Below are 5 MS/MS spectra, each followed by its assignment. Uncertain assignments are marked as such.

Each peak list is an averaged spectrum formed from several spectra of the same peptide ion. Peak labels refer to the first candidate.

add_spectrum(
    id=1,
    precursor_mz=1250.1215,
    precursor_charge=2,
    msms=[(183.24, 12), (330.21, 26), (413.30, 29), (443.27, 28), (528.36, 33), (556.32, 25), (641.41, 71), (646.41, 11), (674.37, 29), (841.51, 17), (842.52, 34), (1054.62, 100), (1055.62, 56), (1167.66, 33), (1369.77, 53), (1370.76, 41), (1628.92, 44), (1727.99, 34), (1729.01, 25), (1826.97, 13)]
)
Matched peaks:
556.32 b5-18
842.52 y8
1054.62 y10
1055.62 y10 isotope
1167.66 y11
1369.77 y13
1370.76 y13 isotope
1628.92 y15
1727.99 y16
1729.01 y16 isotope
1826.97 y17
Interpretation: VMLDDVVVC[Carbamidomethyl]VSDLPDAELDPAVK
Confidence: good
Next best: nothing close

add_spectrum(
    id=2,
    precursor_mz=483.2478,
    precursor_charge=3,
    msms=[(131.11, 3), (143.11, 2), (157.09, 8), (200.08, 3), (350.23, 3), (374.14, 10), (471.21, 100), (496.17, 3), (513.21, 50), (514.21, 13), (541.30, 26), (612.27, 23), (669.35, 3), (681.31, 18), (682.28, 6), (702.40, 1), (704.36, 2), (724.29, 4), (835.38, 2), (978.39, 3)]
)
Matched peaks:
143.11 b2^2
157.09 y1-18
350.23 b6^2
374.14 y3
471.21 y4
496.17 b4-17
513.21 b4
514.21 b4 isotope
612.27 b5
681.31 b6-18
Interpretation: RQVEVSYDPQAR
Confidence: firm
Next best: nothing close

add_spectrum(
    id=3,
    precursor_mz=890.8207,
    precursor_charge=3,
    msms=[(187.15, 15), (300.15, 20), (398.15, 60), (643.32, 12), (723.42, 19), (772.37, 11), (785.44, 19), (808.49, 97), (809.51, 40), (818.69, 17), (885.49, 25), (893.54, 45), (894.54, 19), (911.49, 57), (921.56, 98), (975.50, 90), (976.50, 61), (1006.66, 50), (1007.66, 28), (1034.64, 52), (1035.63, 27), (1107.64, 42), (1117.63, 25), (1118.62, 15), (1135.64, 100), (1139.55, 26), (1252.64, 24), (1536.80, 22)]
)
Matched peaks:
723.42 a7
808.49 b8
809.51 b8 isotope
818.69 y13^2
893.54 a9
921.56 b9
975.50 y8
976.50 y8 isotope
1006.66 a10
1034.64 b10
1035.63 b10 isotope
1117.63 b11-18
1118.62 b11-18 isotope
1135.64 b11
1252.64 y10
Interpretation: REPIGVVGLITPWNYPLLM[Oxidation]ATWK
Confidence: fair
Next best: REPIGVVGLITPWNYPLLMATW[Oxidation]K - speculative
The site of the modification is ambiguous.

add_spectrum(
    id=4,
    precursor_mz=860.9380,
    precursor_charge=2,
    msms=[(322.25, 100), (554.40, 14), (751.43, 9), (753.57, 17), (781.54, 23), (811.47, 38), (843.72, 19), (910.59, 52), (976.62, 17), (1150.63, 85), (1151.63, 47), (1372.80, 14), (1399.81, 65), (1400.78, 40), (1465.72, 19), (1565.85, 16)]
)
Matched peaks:
322.25 y2
554.40 b5-17
753.57 a7
781.54 b7
811.47 y6
910.59 b8
1150.63 y9
1151.63 y9 isotope
1399.81 b12
1400.78 b12 isotope
1465.72 y12
Interpretation: RVVSEPIEMTQEFR
Confidence: good
Next best: nothing close

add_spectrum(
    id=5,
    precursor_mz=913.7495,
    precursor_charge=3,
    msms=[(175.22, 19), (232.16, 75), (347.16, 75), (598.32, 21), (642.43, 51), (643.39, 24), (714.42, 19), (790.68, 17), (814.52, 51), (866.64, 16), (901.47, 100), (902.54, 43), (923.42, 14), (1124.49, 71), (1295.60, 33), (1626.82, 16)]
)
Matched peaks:
175.22 y1
232.16 y2
347.16 y3
642.43 y6
643.39 y6 isotope
714.42 y15-18^2
814.52 y8
901.47 y9
902.54 y9 isotope
1124.49 b10
Interpretation: TDRTEGFDSDLGPSSSSVSTATPPN[Deamidated]GR
Confidence: good
Next best: nothing close

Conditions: Sample organism: Zea mays. Fragmentation by HCD. The fragment scans are low resolution (about ±0.5 m/z).